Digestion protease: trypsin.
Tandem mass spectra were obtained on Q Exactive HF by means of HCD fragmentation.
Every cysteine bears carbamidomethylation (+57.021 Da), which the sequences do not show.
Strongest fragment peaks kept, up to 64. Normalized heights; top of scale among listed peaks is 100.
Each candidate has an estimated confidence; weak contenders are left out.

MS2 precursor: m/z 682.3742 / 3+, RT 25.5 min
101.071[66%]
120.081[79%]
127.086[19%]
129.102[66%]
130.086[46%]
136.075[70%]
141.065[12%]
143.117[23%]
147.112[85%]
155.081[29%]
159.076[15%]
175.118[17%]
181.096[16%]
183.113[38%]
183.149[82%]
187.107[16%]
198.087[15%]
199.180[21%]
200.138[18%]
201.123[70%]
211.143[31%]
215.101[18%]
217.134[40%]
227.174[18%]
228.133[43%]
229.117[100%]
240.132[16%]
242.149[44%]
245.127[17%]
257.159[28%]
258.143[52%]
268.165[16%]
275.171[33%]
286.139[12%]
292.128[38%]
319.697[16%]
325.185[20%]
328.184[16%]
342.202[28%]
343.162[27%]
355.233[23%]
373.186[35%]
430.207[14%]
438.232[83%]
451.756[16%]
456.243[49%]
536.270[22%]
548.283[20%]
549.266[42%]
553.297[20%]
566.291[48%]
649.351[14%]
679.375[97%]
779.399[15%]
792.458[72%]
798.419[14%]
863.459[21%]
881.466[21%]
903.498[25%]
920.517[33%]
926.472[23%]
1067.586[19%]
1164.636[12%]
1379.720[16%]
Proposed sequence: IDLNPIGTGPFQLLQYQK
P(correct): 0.99
Modifications: none
Formula: C95H149N23O27
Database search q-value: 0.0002
Measured neutral mass: 2044.101 Da
Stretches of unproven order: I1-D2, G7-G9
Annotation: {"imm Q": 101.071, "imm F": 120.081, "int(GP-CO)": 127.086, "y1-H2O": 129.102, "y1-NH3": 130.086, "imm Y": 136.075, "int(GT-H2O)": 141.065, "y1": 147.112, "int(GP)": 155.081, "int(GT)": 159.076, "int(PI-CO)": 183.149, "int(LL-CO)": 199.180, "int(LN-CO)": 200.138, "a2": 201.123, "int(PI)": 211.143, "int(PF-CO)": 217.134, "int(LL)": 227.174, "int(LN)": 228.133, "b2": 229.117, "int(QL)": 242.149, "int(PF)": 245.127, "y2-H2O": 257.159, "y2-NH3": 258.143, "int(PIG)": 268.165, "y2": 275.171, "int(QY)": 292.128, "int(LNP)": 325.185, "b3": 342.202, "int(DLN)": 343.162, "int(QLL)": 355.233, "int(PFQ)": 373.186, "int(GPFQ)": 430.207, "y3": 438.232, "b4": 456.243, "b5-NH3": 536.270, "y4-H2O": 548.283, "y4-NH3": 549.266, "b5": 553.297, "y4": 566.291, "b6-NH3": 649.351, "y5": 679.375, "y6": 792.458, "b9-H2O": 863.459, "b9": 881.466, "y7-NH3": 903.498, "y7": 920.517, "y8": 1067.586, "y9": 1164.636, "y12": 1379.720}